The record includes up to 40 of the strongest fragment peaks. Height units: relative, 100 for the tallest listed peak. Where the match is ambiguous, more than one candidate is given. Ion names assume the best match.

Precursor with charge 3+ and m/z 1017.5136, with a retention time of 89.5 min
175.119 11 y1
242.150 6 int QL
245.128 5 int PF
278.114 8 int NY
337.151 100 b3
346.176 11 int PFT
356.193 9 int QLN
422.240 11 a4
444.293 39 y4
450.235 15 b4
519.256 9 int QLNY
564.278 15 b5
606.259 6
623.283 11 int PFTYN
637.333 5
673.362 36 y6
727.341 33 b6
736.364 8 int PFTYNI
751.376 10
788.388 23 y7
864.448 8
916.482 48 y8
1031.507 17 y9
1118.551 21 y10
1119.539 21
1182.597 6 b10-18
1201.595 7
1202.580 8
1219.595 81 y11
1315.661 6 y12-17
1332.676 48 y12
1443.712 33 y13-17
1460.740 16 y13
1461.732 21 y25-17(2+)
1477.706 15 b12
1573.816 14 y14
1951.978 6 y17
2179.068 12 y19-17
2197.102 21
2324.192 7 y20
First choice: [Gln->pyro-Glu]-QPQLNYKPFTYNIQLTSDKDNDAVVR
Match confidence: 0.99
Calculated mass: 3049.5145 Da
Bond coverage: 16 of 25
Precursor neutral mass: 3049.519 Da
Residues the ladder does not order: Q1-Q3, K7-F9, T10-N12, N21-D22, A23-V25

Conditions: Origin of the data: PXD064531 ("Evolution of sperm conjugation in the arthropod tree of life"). Recorded for this sample: organism: Cuerna striata; material: spermatostyles (pooled from several males); extract: SDS-PAGE gel slice, in-gel tryptic digest; fraction: gel slice 2. The proteins had been digested by trypsin. Run on Orbitrap Fusion Lumos.